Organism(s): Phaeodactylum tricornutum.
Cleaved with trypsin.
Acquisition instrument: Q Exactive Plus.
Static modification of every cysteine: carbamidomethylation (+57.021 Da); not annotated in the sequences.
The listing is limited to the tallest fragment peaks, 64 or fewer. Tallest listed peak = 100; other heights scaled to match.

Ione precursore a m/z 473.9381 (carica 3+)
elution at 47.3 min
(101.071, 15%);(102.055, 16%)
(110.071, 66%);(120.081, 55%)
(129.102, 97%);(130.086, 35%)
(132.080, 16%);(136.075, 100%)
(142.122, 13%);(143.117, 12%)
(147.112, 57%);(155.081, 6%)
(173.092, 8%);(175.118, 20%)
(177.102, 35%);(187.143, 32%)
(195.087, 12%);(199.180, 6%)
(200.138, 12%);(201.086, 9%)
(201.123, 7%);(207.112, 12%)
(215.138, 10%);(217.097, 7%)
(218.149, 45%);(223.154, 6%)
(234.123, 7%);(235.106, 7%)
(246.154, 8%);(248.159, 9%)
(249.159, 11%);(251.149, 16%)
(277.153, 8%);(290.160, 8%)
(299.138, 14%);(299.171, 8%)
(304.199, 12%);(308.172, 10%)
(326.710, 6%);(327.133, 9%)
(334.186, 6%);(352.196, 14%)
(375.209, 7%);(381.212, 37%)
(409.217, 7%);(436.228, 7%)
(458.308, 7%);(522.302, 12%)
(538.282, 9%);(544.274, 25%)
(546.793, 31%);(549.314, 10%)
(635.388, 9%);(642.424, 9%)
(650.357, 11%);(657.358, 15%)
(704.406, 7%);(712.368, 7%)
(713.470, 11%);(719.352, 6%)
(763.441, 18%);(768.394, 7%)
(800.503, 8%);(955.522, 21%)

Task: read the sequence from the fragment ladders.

In neutral form, the 3+ precursor at m/z 473.9381 has a mass of 1418.792 Da.

y fragments, read from the C-terminus, starting with one water and one proton (19.018):
y1 147.112: +128.094 = K
y2 218.149: +71.037 = A
y3 381.212: +163.063 = Y
y4 544.274: +163.062 = Y
y5 657.358: +113.084 = L/I
y? 955.522: +298.164 = a gap, not read here
Intact peptide (MH+) less the final y ion: 464.28 = a gap, not read here

The b ladder begins at 1.007 (a proton) and is read from the N-terminus:
b2 215.138: +214.131 = a gap that may be L/I + T (this step gives no order)
b? 522.302: +307.164 = a gap, not read here
b? 635.388: +113.086 = L/I
b? 763.441: +128.053 = Q

Across the two ladders, b 215.138 to the complement of y 955.522: 250.15 = a gap that may be H + L/I (this step gives no order)
Across the two ladders, b 522.302 to the complement of y 955.522: 57.02 = G

So far the sequence reads <214.131><250.15>GLQLYYAK, with masses in place of the unread parts. Any L could be I.

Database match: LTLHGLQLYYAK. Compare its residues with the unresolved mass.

214.131: LT, 214.132 by calculation
250.15: LH, 250.143 by calculation
Calculated mass 1418.792 Da; observed 1418.792 Da.

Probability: 0.99
Peaks accounted for: 101.071 -> imm Q; 110.071 -> imm H; 129.102 -> y1-H2O+; 130.086 -> y1-NH3+; 136.075 -> imm Y; 147.112 -> y1+; 187.143 -> a2+; 195.087 -> int. HG; 200.138 -> y2-H2O+; 201.123 -> y2-NH3+; 207.112 -> int. YA-CO; 215.138 -> b2+; 218.149 -> y2+; 223.154 -> int. LH-CO; 235.106 -> int. YA; 249.159 -> int. LY-CO; 251.149 -> int. LH; 277.153 -> int. LY; 299.138 -> int. YY-CO; 299.171 -> int. GLQ; 308.172 -> int. LHG; 327.133 -> int. YY; 334.186 -> int. TLH-H2O; 352.196 -> int. TLH; 381.212 -> y3+; 409.217 -> int. TLHG; 436.228 -> int. HGLQ; 522.302 -> b5+; 538.282 -> y9-NH3++; 544.274 -> y4+; 546.793 -> y9++; 635.388 -> b6+; 657.358 -> y5+; 763.441 -> b7+; 768.394 -> y6-NH3+; 955.522 -> y8+